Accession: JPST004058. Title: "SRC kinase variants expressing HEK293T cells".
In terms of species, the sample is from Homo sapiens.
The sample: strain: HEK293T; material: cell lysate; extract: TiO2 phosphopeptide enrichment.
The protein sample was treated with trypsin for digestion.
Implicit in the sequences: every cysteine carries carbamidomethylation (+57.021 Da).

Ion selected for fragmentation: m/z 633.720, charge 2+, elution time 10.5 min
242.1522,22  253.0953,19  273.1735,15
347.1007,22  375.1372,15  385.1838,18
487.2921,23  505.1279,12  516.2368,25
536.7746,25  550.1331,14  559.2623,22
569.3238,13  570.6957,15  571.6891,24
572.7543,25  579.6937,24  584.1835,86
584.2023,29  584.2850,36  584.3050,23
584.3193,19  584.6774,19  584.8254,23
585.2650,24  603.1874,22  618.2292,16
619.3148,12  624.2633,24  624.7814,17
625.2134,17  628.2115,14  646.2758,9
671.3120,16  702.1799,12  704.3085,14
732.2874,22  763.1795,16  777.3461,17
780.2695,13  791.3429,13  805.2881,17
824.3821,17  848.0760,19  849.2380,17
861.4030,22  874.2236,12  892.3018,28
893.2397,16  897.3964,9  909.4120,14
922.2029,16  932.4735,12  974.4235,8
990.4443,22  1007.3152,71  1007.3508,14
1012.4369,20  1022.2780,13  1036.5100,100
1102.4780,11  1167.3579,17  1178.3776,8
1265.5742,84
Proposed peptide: VCDNCY[Phospho]EAR 99%
Modified residues: phosphorylation on Y6 | Monoisotopic mass: 1265.4206 Da | Matched intensity: 12% | Source protein: Zinc finger FYVE domain-containing protein 1 (ZFYVE1, Q9HBF4) | Residues: 650-658 | Precursor neutral mass: 1265.425 Da
Fragment annotation:
ion	m/z
b3+	375.1372
y8++	584.1835
y4+	618.2292
b6-H2O+	874.2236
y6+	892.3018
y8+	1167.3579